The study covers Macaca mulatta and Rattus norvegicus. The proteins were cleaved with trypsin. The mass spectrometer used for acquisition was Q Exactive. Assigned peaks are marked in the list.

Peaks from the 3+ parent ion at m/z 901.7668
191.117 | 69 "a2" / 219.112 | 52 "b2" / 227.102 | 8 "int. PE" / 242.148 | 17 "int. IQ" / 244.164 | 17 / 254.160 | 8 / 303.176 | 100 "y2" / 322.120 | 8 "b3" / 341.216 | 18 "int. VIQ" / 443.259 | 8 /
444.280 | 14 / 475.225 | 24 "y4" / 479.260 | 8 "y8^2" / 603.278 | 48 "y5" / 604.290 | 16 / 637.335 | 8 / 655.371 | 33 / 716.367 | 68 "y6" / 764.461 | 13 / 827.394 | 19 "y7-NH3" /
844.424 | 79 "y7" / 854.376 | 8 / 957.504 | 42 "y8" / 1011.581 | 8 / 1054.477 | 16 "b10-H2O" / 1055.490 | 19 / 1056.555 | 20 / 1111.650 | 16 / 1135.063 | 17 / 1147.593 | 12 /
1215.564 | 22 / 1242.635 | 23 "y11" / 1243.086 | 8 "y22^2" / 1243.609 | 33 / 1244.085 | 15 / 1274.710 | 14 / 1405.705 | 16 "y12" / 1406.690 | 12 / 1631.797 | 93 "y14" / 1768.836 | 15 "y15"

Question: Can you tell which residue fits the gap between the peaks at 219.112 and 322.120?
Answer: They sit 103.008 apart, and that matches cysteine (C) (residue mass 103.009).

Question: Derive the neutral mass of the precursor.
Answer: 2702.279 Da, found by subtracting 1.00728 from the m/z and multiplying the difference by 3.

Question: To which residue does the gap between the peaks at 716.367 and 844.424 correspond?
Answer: Difference 128.057, in line with glutamine (Q) (residue mass 128.059).

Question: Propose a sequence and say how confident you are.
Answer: FACNGTVIEHPEYGEVIQLQGDQR
Match probability: 99%

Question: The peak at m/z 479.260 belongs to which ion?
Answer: The signal at m/z 479.260 is annotated y8^2: the last 8 residues (IQLQGDQR), charge 2+.

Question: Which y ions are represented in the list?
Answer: y2, y4, y5, y6, y7, y8, y11, y12, y14, y15 and y22.